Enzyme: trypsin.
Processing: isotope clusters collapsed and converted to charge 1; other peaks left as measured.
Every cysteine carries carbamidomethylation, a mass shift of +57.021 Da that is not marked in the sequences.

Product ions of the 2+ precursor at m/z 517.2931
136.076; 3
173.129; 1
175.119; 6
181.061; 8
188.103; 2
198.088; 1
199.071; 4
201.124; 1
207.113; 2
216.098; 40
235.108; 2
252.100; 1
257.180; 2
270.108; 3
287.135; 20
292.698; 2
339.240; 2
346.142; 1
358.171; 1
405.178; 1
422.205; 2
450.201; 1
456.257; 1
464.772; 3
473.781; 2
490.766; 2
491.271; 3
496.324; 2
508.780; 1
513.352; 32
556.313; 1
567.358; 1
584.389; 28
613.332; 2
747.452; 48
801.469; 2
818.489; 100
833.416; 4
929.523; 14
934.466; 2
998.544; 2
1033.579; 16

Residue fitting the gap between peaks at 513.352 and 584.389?
Between the peaks lies a gap of 71.037, matching alanine (A), for which the residue mass is 71.037.

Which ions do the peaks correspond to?
175.119: y1
513.352: y4
257.180: y4^2+
584.389: y5
292.698: y5^2+
747.452: y6
818.489: y7
473.781: y8^2+
216.098: b2
287.135: b3
450.201: b4
496.324: y4-NH3
567.358: y5-NH3
801.469: y7-NH3
929.523: y8-NH3
198.088: b2-H2O
199.071: b2-NH3
270.108: b3-NH3
188.103: a2
422.205: a4
508.780: p-NH3^2+
1033.579: p
207.113: int(AY-CO)
235.108: int(AY)
339.240: int(PLK)
136.076: immonium Y

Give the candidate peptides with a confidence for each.
SQAYAPLKR - very high

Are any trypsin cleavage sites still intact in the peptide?
The missed-cleavage count is 1, with no cut after K8.